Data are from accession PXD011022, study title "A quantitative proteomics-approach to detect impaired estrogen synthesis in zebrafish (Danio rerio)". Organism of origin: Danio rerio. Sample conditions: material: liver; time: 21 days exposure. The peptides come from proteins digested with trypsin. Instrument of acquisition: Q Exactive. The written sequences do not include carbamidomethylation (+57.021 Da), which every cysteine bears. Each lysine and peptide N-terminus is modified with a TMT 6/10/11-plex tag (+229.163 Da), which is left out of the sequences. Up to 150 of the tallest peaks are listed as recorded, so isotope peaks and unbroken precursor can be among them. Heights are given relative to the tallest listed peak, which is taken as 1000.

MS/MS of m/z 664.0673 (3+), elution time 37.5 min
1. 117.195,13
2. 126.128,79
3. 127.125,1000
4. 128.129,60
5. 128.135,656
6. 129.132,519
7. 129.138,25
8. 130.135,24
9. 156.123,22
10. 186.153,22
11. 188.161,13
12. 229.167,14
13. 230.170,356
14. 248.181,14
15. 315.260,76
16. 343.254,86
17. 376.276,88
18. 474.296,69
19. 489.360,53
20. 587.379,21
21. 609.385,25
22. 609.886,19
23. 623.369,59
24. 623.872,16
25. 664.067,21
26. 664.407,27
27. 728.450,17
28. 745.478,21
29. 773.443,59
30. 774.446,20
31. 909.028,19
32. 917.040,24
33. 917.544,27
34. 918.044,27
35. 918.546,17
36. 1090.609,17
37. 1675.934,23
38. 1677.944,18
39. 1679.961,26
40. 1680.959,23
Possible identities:
* IMLADKDQQLK (0.99)
Mods: only the fixed ones
Formula: C80[13C]12H159N18[15N]3O24S
Bond coverage: 7 of 10
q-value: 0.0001
Taxon: Danio rerio
Order not fixed by the main ion series: A4-D5, K6-D7
Matched peaks: 127.125 reporter | 128.135 reporter | 129.132 reporter | 230.170 whole tag | 376.276 y1 | 343.254 b1 | 126.128 reporter | 315.260 a1 | 474.296 b2 | 128.129 reporter | 623.369 b7++ | 773.443 b5 | 489.360 y2 | 664.407 precursor+++ isotope | 129.138 reporter | 609.385 y6++ | 130.135 reporter | 745.478 y4 | 587.379 b3 | 664.067 precursor+++ | 774.446 b5 isotope | 609.886 y6++ isotope | 728.450 y4-NH3 | 623.872 b7++ isotope